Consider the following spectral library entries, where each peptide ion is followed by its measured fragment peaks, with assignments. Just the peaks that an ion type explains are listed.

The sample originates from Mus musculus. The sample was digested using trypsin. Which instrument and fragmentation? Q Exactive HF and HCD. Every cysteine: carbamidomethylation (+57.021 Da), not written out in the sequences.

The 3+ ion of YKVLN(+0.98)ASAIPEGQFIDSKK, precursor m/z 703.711
147.113 14 y(1)
159.076 11 internal AS
185.164 7 internal VL-CO
199.108 11 internal PE-CO
213.160 11 internal VL
227.103 8 internal PE
292.165 28 b(2)
362.240 7 y(3)
391.234 7 b(3)
477.269 8 y(4)
574.800 39 y(10)^2
590.349 8 y(5)
737.425 10 y(6)
777.409 6 b(7)
830.445 6 b(8)-H2O
848.450 35 b(8)
922.497 21 y(8)
961.536 18 b(9)
1051.541 14 y(9)
1148.592 100 y(10)
Confidence: 95%